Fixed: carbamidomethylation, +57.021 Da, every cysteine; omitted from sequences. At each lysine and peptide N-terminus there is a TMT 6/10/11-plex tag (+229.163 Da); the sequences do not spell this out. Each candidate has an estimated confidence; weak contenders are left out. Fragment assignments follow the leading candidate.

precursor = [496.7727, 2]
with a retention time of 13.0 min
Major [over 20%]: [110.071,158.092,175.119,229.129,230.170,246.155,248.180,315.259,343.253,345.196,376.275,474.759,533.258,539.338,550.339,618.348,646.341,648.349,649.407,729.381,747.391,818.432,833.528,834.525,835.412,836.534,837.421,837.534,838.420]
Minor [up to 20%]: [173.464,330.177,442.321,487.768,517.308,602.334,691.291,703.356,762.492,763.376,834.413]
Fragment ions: 158.09 -> y1-NH3, 175.12 -> y1, 229.13 -> y2-NH3, 230.17 -> cleaved tag, 246.16 -> y2, 330.18 -> y3-NH3, 345.20 -> b1, 487.77 -> p-H2O++, 517.31 -> y5, 533.26 -> b3, 618.35 -> a4, 646.34 -> b4, 648.35 -> y6, 729.38 -> b5-H2O, 747.39 -> b5, 818.43 -> b6
Possible sequences:
#1 DMGITAR | 99%
Modifications: only the fixed ones; Elemental formula: C38[13C]4H74N11[15N]O13S; Precursor mass error: -1.5 ppm; Matched intensity: 46%; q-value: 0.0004

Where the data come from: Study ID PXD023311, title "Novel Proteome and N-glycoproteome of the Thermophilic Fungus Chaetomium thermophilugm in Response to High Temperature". Sample source (organism): Thermochaetoides thermophila. Experimental condition: strain: CGMCC 3.17990; material: mycelium; medium: CCM medium; time: 3 days growth; temperature: 30, 50 and 55 °C mixed in one TMT set; fraction: 2. Digestion was done with trypsin. Precursors were fragmented using HCD; instrument: Q Exactive Plus.